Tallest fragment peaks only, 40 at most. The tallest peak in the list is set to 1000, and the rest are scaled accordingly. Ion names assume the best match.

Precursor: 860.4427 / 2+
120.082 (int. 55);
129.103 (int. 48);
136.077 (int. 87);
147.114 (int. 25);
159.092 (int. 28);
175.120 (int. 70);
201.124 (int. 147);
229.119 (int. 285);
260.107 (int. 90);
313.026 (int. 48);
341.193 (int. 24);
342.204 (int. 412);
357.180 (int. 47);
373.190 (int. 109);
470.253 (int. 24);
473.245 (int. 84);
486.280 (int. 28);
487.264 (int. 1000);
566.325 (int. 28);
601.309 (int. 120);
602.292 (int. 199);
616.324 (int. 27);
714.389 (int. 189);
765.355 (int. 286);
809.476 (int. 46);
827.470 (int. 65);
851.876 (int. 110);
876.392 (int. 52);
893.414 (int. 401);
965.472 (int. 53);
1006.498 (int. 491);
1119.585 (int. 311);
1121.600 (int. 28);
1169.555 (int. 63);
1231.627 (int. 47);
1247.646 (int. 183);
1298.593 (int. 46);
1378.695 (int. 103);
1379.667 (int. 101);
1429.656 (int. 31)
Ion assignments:
175.120 y1+
487.264 y4+
602.292 y5+
765.355 y6+
893.414 y7+
1006.498 y8+
1119.585 y9+
1247.646 y10+
1378.695 y11+
229.119 b2+
342.204 b3+
473.245 b4+
601.309 b5+
714.389 b6+
827.470 b7+
876.392 y7-NH3+
201.124 a2+
260.107 int. MQ
373.190 int. LMQ
486.280 int. LLMQ
136.077 imm Y
Best hit: DLLMQLLQYDPSQR (prob. 99%)
Modifications: none; Mass error: +2.7 ppm; Intensity explained: 84%; Bonds covered: 10 of 13; Taxon: Homo sapiens; Precursor neutral mass: 1718.871 Da; Order not fixed by the main ion series: D1-L2, P11-Q13

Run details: Biological source: Homo sapiens. The proteins underwent trypsin digestion. Peptides were fragmented with HCD.